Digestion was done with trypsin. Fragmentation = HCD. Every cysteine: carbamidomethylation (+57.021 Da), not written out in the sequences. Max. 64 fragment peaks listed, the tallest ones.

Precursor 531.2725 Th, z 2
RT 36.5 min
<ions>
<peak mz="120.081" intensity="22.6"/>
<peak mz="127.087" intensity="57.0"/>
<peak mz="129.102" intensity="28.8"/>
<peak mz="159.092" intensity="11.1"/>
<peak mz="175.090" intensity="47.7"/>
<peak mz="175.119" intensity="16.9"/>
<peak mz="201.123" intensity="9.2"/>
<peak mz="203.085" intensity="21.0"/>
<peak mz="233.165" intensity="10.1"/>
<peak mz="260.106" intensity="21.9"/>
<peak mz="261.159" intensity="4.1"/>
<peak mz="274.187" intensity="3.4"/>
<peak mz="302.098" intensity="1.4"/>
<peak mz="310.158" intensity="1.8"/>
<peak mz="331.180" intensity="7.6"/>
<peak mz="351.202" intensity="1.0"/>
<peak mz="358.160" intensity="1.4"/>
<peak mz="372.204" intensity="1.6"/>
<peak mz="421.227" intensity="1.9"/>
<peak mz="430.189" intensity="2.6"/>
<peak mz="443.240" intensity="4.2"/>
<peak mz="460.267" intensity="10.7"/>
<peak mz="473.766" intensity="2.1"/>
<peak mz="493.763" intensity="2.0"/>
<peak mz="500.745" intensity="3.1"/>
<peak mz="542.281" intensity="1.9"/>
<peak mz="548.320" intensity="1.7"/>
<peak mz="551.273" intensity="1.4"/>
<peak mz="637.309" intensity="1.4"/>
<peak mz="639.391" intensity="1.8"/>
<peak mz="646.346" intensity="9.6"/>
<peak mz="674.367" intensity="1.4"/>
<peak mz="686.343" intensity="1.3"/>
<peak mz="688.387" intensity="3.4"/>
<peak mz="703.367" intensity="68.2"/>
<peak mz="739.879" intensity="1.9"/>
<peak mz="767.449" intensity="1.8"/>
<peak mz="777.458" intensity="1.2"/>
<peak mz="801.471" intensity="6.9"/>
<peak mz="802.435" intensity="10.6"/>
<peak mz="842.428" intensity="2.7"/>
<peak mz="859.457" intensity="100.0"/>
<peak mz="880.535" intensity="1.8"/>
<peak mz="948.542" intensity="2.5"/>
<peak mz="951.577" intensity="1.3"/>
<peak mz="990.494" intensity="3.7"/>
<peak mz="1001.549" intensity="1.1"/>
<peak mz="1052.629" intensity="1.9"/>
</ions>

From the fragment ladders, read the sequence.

The precursor ion (m/z 531.2725, charge 2+) has a neutral mass of 1060.530 Da.

Take water plus a proton (19.018) as the start and read the y series from the C-terminus:
y1 175.119: +156.101 = R
y2 274.187: +99.068 = V
y3 460.267: +186.080 = W
y4 646.346: +186.079 = W
y5 703.367: +57.021 = G
y6 802.435: +99.068 = V
y7 859.457: +57.022 = G
y8 990.494: +131.037 = M
From the final y ion to the whole peptide (MH+): 71.04 = A

b-ion series, N-terminus onward, starting at 1.007 (a proton):
b2 203.085: +202.078 = perhaps A + M, or D + S, or T + T (order unknown)
b3 260.106: +57.021 = G

Sequence matched: AMGVGWWVR (theoretical mass 1060.528 Da).

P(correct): 0.99
Explained peaks:
- 159.092: Imm-W
- 175.090: a2
- 175.119: y1
- 203.085: b2
- 260.106: b3
- 274.187: y2
- 430.189: int. GWW
- 443.240: y3-NH3
- 460.267: y3
- 646.346: y4
- 686.343: y5-NH3
- 703.367: y5
- 802.435: y6
- 842.428: y7-NH3
- 859.457: y7
- 990.494: y8